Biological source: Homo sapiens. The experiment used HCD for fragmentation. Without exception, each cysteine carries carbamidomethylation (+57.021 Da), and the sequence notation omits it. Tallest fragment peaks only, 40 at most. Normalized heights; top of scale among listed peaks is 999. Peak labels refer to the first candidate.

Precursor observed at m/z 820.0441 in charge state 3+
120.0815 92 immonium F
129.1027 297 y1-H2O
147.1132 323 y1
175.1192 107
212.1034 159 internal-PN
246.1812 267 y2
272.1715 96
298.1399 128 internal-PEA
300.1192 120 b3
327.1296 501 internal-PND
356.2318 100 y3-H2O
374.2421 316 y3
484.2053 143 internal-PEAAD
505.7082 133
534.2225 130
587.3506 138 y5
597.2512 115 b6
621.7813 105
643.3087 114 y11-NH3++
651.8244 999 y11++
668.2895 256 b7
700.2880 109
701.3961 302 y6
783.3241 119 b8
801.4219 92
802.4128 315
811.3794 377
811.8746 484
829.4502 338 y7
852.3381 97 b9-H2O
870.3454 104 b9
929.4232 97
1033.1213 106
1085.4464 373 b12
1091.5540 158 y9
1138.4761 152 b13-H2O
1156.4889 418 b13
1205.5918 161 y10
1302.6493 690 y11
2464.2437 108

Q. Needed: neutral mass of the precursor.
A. Taking the proton mass 1.00728 off the m/z and then multiplying by 3 gives 2457.110 Da.

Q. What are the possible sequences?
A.
#1 DPSPEAADSASGAPNDFQNNVQVK (prob. 99%)

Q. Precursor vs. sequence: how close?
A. The theoretical value, m/z 820.0421, yields a relative error of +2.5 ppm.

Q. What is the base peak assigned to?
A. It is y11++ at m/z 651.8244: the last 11 residues (PNDFQNNVQVK), charge 2+.

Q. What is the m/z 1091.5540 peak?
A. The ion y9 gives the peak at m/z 1091.5540; it corresponds to the last 9 residues (DFQNNVQVK), charge 1+.